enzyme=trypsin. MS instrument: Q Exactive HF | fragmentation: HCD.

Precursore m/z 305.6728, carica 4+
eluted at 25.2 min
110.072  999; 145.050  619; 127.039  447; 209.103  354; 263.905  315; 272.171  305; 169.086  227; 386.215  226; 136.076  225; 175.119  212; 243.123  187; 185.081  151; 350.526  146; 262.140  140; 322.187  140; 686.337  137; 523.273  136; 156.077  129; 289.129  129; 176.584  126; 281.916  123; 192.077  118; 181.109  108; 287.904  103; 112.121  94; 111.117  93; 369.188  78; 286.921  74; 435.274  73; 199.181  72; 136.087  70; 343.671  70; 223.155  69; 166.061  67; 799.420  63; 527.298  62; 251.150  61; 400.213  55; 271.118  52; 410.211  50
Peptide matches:
1. VAHILYHNPR (confidence 0.99)
Modifications: none
Chemical formula: C56H86N18O13
Calculated monoisotopic mass: 1218.6622 Da
Intensity explained: 53%
Bond coverage: 7 of 9
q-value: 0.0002
Observed mass: 1218.662 Da
Residues the ladder does not order: V1-A2, H3-I4
Assignments:
* 110.072 = Imm-H
* 136.076 = Imm-Y
* 175.119 = y1
* 181.109 = internal-AH-CO
* 209.103 = internal-AH
* 223.155 = internal-HI-CO
* 251.150 = internal-HI
* 262.140 = y4 2+
* 272.171 = y2
* 322.187 = internal-AHI
* 343.671 = y5 2+
* 350.526 = y8 3+
* 369.188 = y3-NH3
* 386.215 = y3
* 400.213 = y6 2+
* 435.274 = internal-AHIL
* 523.273 = y4
* 527.298 = internal-HILY
* 686.337 = y5
* 799.420 = y6